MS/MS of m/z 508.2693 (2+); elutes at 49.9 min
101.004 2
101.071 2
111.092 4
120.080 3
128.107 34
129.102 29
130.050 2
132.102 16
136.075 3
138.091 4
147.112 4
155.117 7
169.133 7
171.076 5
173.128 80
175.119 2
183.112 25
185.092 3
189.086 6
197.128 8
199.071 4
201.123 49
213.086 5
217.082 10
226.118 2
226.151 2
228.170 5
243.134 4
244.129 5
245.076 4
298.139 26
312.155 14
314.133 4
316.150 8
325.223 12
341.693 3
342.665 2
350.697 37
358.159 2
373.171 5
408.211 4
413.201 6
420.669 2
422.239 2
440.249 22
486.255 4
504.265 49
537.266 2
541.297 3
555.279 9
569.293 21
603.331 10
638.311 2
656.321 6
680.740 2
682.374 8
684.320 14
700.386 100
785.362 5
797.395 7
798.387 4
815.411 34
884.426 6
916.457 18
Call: VTDPVKDEL
P(correct): 99%
Modified residues: none; Chemical formula: C44H74N10O17; Calculated monoisotopic mass: 1014.5233 Da; Intensity explained: 80%; Backbone bonds with an ion: 6 of 8; Observed mass: 1014.524 Da; Residues whose order the peaks leave open: K6-E8
Fragment matches: 132.10 y1; 504.27 y4; 603.33 y5; 700.39 y6; 350.70 y6++; 815.41 y7; 408.21 y7++; 916.46 y8; 201.12 b2; 316.15 b3; 413.20 b4; 884.43 b8; 243.13 y2-H2O; 358.16 y3-H2O; 486.26 y4-H2O; 682.37 y6-H2O; 341.69 y6-H2O++; 797.40 y7-H2O; 798.39 y7-NH3; 183.11 b2-H2O; 298.14 b3-H2O; 173.13 a2; 169.13 int(PV-CO); 185.09 int(DP-CO); 189.09 int(TD-CO); 197.13 int(PV); 199.07 int(TD-H2O); 213.09 int(DP); 217.08 int(TD); 228.17 int(VK); 244.13 int(KD); 245.08 int(DE); 312.16 int(DPV); 314.13 int(TDP); 325.22 int(PVK); 373.17 int(KDE); 440.25 int(DPVK); 569.29 int(PVKDE)

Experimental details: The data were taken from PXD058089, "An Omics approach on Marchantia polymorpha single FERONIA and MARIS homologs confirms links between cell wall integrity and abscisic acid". Sample origin: Marchantia polymorpha. Sample conditions: run type: fraction series; material: thallus with rhizoids; pooled conditions: Tak-1, Tak-2, Mpfer-1, Mpmri-1; extract: strong cation exchange fractionation; fraction: SCX fraction 5. Protein cleavage by trypsin. Spectra were recorded on Q Exactive Plus using HCD fragmentation.